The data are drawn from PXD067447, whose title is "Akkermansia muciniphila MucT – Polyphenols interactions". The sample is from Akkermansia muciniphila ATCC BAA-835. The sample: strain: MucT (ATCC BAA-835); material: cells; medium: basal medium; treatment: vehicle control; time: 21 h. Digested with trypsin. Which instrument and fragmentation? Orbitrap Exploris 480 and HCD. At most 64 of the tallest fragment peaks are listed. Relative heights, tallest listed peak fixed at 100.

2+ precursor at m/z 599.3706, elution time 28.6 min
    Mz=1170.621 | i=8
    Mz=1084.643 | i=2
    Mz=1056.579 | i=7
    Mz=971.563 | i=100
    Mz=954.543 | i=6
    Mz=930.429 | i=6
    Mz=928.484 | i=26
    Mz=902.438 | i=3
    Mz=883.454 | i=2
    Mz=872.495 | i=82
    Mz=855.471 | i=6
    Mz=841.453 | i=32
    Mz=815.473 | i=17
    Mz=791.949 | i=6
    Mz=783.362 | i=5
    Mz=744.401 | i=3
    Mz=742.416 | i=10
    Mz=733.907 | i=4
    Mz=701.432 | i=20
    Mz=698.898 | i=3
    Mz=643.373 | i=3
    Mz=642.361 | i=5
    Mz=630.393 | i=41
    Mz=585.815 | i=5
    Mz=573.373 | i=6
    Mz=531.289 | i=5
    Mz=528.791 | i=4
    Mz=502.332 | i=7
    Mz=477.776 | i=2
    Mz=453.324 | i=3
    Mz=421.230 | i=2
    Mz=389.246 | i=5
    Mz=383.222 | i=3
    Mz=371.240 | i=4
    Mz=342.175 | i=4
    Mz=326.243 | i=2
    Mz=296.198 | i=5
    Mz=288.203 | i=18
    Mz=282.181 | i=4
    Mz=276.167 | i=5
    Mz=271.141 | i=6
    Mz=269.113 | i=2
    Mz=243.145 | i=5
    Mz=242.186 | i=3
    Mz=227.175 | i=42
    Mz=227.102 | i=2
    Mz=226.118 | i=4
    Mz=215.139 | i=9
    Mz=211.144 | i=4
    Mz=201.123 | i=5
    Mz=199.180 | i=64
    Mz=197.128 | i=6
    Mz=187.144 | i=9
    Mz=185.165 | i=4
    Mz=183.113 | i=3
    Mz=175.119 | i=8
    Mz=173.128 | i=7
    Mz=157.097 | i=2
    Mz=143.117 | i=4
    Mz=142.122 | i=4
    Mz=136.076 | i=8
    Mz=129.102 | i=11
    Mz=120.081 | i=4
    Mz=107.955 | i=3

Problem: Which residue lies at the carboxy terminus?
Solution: Arginine, i.e. R.

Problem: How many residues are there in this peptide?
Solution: Residue count: 12.

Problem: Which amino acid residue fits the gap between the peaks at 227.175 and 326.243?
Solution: The gap amounts to 99.068; the matching residue is valine (V) at residue mass 99.068.

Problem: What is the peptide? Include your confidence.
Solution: LIVGNAGALITR (confidence 99%)

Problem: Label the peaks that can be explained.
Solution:
175.119,y1
276.167,y2
389.246,y3
502.332,y4
573.373,y5
630.393,y6
701.432,y7
815.473,y8
872.495,y9
971.563,y10
1084.643,y11
227.175,b2
326.243,b3
371.240,y3-H2O
855.471,y9-NH3
954.543,y10-NH3
477.776,y10-NH3(2+)
199.180,a2
129.102,int VG-CO
157.097,int VG
271.141,int VGN
342.175,int VGNA
Probable second peptide in the scan: LTVSLLNKSPNVQDLR, 3+, precursor 599.68. Ions: b2 215.139, y2 288.203, y4 531.289, y6 744.401, y7 841.453, y8 928.484, y9 1056.579, y10 1170.621